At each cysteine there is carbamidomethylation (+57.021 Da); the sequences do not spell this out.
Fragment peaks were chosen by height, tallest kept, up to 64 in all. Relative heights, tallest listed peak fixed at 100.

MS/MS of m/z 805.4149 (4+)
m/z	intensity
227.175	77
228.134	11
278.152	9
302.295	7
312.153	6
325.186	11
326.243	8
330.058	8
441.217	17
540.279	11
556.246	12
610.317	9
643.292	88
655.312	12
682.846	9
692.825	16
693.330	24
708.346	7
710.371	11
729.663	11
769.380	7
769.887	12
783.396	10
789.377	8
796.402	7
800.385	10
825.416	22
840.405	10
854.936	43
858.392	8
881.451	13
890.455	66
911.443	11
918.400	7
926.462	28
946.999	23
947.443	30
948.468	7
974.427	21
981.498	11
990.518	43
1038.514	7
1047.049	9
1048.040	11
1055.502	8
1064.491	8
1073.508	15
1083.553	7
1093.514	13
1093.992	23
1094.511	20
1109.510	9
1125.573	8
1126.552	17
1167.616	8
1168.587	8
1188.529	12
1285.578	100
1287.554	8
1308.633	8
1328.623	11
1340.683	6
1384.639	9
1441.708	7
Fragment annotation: 278.152 -> y2; 325.186 -> PNL internal; 441.217 -> y3; 540.279 -> b5; 556.246 -> y4; 610.317 -> PNLGLD internal; 655.312 -> y5; 710.371 -> b7; 825.416 -> b8; 854.936 -> y15^2+; 881.451 -> y16-H2O^2+; 890.455 -> y16^2+; 926.462 -> b9; 946.999 -> y17^2+; 981.498 -> y18-H2O^2+; 990.518 -> y18^2+; 1047.049 -> y19^2+; 1055.502 -> b10; 1109.510 -> b11-NH3; 1126.552 -> b11; 1308.633 -> b13-H2O
Top hit: TNPNLGLDTEALSLATPSRNNITGLVDYMK, fairly confident
Mods: none; Mass error: +0.5 ppm; Explained intensity: 36%; Bond coverage: 14 of 29; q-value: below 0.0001; Observed mass: 3217.630 Da; Order not fixed by the main ion series: T1-L5, G6-L7, T16-L25, M29-K30

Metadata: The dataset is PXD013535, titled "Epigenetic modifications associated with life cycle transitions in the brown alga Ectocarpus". This sample is of Ectocarpus siliculosus origin. The sample: strain: Ec32; material: histones from isolated nuclei; extract: acid-extracted histones, SDS-PAGE gel band, protease digest. Proteins were digested with trypsin. The spectra come from Q Exactive HF-X, and fragmentation was by HCD.